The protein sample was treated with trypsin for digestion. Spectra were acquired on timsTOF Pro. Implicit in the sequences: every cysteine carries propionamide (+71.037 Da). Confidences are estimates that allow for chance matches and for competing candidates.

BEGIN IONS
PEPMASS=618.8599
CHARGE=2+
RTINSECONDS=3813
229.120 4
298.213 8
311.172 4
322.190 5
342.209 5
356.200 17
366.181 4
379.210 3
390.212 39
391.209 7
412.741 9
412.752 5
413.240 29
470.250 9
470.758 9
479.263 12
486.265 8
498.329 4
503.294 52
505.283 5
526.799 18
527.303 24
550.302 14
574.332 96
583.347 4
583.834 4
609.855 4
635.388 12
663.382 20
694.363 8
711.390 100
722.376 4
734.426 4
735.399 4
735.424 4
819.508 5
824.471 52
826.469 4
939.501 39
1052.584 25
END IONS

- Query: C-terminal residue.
  Arginine (R)

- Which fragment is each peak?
  390.212: y4, 503.294: y5, 574.332: y6, 711.390: y7, 356.200: y7 2+, 824.471: y8, 412.741: y8 2+, 939.501: y9, 470.250: y9 2+, 1052.584: y10, 526.799: y10 2+, 298.213: b3, 413.240: b4, 663.382: b6, 734.426: b7, 486.265: y5-NH3, 694.363: y7-NH3, 635.388: a6, 609.855: prec-H2O 2+, 229.120: internal-LD, 322.190: internal-LHA, 366.181: internal-DLH, 379.210: internal-HALG, 479.263: internal-LDLH, 527.303: y10 2+ isotope

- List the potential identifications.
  {"ALLDLHALGSAR": "99%"}

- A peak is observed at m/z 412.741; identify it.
  m/z 412.741 is y8 2+: the last 8 residues (LHALGSAR), charge 2+.

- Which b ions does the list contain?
  b3, b4, b6 and b7.